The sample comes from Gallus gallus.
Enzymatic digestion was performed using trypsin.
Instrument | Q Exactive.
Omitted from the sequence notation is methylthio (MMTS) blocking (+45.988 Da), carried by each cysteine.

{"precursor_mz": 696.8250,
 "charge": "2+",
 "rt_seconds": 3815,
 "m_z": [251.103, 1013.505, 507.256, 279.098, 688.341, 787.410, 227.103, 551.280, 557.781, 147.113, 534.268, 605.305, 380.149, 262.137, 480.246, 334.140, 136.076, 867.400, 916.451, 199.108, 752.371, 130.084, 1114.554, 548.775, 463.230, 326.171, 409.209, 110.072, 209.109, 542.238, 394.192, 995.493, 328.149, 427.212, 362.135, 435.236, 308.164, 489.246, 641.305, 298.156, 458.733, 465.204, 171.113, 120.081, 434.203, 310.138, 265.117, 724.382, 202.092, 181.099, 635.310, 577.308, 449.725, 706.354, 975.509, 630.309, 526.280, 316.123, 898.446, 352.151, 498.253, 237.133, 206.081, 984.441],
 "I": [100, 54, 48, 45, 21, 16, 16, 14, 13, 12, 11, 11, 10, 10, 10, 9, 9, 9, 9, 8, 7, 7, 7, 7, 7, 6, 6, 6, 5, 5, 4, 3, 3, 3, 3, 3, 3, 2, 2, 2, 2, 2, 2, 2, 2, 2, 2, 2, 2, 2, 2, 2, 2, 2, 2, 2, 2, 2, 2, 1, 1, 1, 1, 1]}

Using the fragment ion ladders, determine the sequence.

Neutral mass 1391.635 Da (precursor m/z 696.8250, 2+).

The y series goes from the C-terminus, and its starting value is water plus a proton (19.018):
y1 147.113: +128.095 = K
y2 262.137: +115.024 = D
y3 409.209: +147.072 = F
y4 480.246: +71.037 = A
y5 551.280: +71.034 = A
y6 688.341: +137.061 = H
y7 787.410: +99.069 = V
y8 916.451: +129.041 = E
y9 1013.505: +97.054 = P
y10 1114.554: +101.049 = T
The gap from the last y ion to the whole peptide (MH+) is 278.09, which corresponds to tentatively D + Y, or M + M(+15.99), order unknown

From the N-terminus, the b series, with one proton (1.007) as its origin:
b2 279.098: +278.091 = tentatively D + Y, or F + M, or M + M(+15.99), order unknown
b3 380.149: +101.051 = T
b ion 984.441: +604.292 = a gap (residues unknown)
From the final b ion to the whole peptide (MH+ minus water): 390.19 = a gap (residues unknown)

Result: <gap 278.091>TPEVHAAFDK, incomplete where a mass is shown.

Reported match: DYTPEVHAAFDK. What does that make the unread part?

278.091 Da is DY, whose residues add up to 278.090.
Total: 1391.636 Da calculated, 1391.635 Da from the precursor.

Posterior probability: 0.99
Ions assigned:
mz,ion
110.072,H immonium
120.081,F immonium
130.084,y1-NH3
136.076,Y immonium
147.113,y1
171.113,internal-TP-CO
181.099,internal-TP-H2O
199.108,internal-TP
227.103,internal-PE
237.133,internal-VH
251.103,a2
262.137,y2
265.117,internal-YT
279.098,b2
310.138,internal-TPE-H2O
326.171,internal-PEV
328.149,internal-TPE
334.140,internal-AFD
352.151,a3
362.135,b3-H2O
380.149,b3
409.209,y3
427.212,internal-HAAF
449.725,y8-H2O^2
458.733,y8^2
463.230,internal-PEVH
480.246,y4
498.253,y9-H2O^2
507.256,y9^2
534.268,internal-PEVHA
548.775,y10-H2O^2
551.280,y5
557.781,y10^2
605.305,internal-PEVHAA
630.309,y11-H2O^2
688.341,y6
787.410,y7
898.446,y8-H2O
916.451,y8
984.441,b9
995.493,y9-H2O
1013.505,y9
1114.554,y10